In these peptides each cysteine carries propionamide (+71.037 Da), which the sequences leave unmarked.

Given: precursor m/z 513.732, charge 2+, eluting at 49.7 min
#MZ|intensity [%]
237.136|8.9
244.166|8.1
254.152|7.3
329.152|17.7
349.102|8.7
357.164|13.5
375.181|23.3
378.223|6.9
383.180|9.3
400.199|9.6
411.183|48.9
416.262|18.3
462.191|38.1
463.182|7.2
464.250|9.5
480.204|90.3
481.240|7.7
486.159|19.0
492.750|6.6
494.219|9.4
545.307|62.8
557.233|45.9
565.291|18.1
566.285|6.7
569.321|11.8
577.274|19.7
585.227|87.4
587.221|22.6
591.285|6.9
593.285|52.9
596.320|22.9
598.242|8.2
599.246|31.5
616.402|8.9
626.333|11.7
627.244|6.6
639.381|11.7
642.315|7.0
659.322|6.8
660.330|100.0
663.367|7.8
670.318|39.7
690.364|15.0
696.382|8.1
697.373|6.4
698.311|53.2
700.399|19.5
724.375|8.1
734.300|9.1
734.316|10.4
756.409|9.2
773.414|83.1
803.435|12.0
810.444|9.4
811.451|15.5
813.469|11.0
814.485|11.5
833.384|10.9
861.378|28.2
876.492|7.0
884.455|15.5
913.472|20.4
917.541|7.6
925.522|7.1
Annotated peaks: 237.14 b2, 329.15 y2, 411.18 b3, 557.23 a4, 585.23 b4, 670.32 a5, 698.31 b5, 833.38 a6, 861.38 b6
Match: VHCCLYF
Confidence: strong, 90%
Modified residues: only the fixed ones | Formula: C47H67N11O11S2 | Monoisotopic mass: 1025.4463 Da | Intensity explained: 25% | Bond coverage: 5 of 6 | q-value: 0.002 | Precursor neutral mass: 1025.449 Da | Residues whose order the peaks leave open: V1-H2

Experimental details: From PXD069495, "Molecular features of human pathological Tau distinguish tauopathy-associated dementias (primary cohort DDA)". Source organism: Homo sapiens. Conditions of this sample: material: cerebral cortex; clinical group: chronic traumatic encephalopathy; extract: sarkosyl-insoluble fraction. The digestion used trypsin. For these measurements the instrument was timsTOF Pro.